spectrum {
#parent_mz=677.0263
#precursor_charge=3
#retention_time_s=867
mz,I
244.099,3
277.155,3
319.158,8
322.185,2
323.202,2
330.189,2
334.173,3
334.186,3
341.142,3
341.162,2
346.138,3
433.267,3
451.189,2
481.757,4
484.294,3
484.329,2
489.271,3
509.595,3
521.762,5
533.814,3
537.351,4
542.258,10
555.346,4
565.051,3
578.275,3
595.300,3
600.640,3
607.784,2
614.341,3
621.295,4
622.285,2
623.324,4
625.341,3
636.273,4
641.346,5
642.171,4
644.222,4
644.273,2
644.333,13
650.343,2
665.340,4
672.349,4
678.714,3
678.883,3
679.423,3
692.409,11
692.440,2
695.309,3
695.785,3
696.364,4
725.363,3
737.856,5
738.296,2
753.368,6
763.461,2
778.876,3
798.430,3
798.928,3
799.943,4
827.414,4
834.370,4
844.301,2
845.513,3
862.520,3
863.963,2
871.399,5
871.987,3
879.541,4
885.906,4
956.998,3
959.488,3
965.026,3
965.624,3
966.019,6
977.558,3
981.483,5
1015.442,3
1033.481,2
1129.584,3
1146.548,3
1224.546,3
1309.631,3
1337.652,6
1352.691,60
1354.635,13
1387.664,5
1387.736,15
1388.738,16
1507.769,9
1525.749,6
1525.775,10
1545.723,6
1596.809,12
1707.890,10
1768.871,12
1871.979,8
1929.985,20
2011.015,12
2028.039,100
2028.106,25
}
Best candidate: VGYIAHPNEADGLHAQ(-17.03)LLK
Confidence in the match: 0.70
Competing matches: other, 0.30
Fragment ions:
- 555.346: y5
- 692.409: y6
- 862.520: y8
- 977.558: y9
- 489.271: y9^2
- 1388.738: y13
- 1525.775: y14
- 1596.809: y15
- 1929.985: y18
- 641.346: b6
- 981.483: b9
- 1224.546: b12
- 1337.652: b13
- 737.856: b14^2
- 1545.723: b15
- 1507.769: y14-H2O
- 956.998: y18-NH3^2
- 623.324: b6-H2O

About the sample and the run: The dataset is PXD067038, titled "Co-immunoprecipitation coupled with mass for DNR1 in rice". Source organism: Oryza sativa. The sample was digested using trypsin. For these measurements the instrument was autoflex and fragmentation was done by CID.